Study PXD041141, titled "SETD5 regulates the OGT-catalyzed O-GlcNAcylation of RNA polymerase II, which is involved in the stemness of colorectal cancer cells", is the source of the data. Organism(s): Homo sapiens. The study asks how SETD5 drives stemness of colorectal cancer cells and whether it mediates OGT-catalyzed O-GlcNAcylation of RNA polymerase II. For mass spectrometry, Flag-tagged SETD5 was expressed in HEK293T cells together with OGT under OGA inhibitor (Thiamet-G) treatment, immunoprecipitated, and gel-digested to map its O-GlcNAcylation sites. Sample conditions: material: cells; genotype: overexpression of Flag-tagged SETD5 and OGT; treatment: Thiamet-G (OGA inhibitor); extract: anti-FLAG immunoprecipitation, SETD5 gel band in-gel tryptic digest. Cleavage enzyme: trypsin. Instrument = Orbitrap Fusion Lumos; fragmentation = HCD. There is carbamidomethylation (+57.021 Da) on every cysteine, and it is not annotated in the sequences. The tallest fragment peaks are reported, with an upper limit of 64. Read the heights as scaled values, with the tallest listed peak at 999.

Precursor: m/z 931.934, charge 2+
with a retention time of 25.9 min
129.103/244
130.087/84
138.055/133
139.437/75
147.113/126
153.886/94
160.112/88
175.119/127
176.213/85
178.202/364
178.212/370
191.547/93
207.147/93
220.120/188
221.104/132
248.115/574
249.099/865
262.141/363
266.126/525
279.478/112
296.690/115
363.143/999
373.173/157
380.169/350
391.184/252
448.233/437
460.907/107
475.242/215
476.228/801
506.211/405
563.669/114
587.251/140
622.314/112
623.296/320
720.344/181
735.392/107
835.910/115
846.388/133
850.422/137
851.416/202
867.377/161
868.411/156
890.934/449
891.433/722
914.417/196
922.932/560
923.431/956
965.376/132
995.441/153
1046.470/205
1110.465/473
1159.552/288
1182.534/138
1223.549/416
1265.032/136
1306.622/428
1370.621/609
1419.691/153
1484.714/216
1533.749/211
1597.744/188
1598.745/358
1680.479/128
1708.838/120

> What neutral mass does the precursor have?
By the relation M = (m/z − 1.00728) × 2, M is 1861.853 Da.

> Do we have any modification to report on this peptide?
Yes, this peptide carries oxidation on M9.

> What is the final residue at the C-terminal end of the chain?
Lysine (K)

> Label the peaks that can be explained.
b3-NH3 = 363.143; precursor-NH3++ = 923.431; b2-NH3 = 249.099; b4-NH3 = 476.228; y11 = 1370.621; b2-H2O = 248.115; precursor-H2O++ = 922.932; b2 = 266.126; y9 = 1110.465; y11-CH4SO = 1306.622; y10 = 1223.549; y4 = 506.211; y2 = 262.141; y13 13C = 1598.745; b3 = 380.169; b5-NH3 = 623.296; y10-CH4SO = 1159.552; y3 = 391.184; y1-H2O = 129.103; b4-H2O = 475.242; y13-CH4SO = 1533.749; y9-CH4SO = 1046.470; b7-NH3 = 851.416; y13 = 1597.744; y6 = 720.344; y7 = 867.377; y3-H2O = 373.173; y8 = 995.441; b7-H2O = 850.422; y1 = 147.113; b5-H2O = 622.314; b6-H2O = 735.392; y1-NH3 = 130.087

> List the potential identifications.
1) QHNIFLDQM(ox)TIDEDK, 99%